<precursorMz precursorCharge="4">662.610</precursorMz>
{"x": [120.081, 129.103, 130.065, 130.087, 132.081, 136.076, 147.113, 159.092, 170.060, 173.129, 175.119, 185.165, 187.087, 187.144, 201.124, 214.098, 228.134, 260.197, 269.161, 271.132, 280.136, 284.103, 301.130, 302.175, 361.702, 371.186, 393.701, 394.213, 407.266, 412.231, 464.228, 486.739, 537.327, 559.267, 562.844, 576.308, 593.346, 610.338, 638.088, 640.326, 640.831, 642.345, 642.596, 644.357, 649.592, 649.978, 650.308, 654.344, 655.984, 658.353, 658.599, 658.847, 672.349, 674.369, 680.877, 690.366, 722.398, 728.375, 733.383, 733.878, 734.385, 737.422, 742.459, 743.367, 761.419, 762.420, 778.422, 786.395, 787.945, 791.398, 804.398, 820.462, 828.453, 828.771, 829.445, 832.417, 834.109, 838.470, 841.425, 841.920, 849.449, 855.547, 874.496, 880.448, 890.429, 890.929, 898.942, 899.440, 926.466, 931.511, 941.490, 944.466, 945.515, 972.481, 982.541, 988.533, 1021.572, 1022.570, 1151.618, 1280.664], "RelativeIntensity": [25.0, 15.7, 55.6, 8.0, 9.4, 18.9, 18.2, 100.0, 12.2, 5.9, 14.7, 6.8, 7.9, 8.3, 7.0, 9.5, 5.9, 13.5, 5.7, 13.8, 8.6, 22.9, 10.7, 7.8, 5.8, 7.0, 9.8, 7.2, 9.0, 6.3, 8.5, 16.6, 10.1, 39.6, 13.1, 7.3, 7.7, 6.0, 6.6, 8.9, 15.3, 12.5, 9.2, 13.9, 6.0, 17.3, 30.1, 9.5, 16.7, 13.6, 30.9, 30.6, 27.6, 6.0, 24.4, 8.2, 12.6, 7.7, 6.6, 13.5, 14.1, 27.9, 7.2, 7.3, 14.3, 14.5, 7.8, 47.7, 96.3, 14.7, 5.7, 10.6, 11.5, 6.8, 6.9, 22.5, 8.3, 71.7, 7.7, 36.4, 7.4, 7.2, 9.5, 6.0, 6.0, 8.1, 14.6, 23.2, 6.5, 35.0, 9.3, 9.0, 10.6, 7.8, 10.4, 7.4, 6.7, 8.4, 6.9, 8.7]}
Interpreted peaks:
147.113  y1
260.197  y2
407.266  y3
593.346  y4
778.422  y6
680.877  y11²⁺
737.422  y12²⁺
787.945  y13²⁺
838.470  y14²⁺
931.511  y15²⁺
988.533  y16²⁺
412.231  b4
559.267  b5
280.136  b5²⁺
672.349  b6
786.395  b7
393.701  b7²⁺
972.481  b8
486.739  b8²⁺
129.103  y1-H2O
130.087  y1-NH3
271.132  b5-H2O²⁺
654.344  b6-H2O
722.398  b7-CH4SO
644.357  a6
658.353  prec-NH3⁴⁺
228.134  internal LN
301.130  internal NW
120.081  F immonium
159.092  W immonium
658.599  prec-NH3⁴⁺ isotope
658.847  prec-NH3⁴⁺ 2nd isotope
Leading candidate: RPASM[Oxidation]LNWTTLQRLNAGQWFLK
How sure: 99%
Molecular formula: C120H187N35O31S; Calculated monoisotopic mass: 2646.3853 Da; Explained intensity: 50%

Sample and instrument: Organism of origin: Homo sapiens. Digestion was done with trypsin. Fragmentation used: HCD.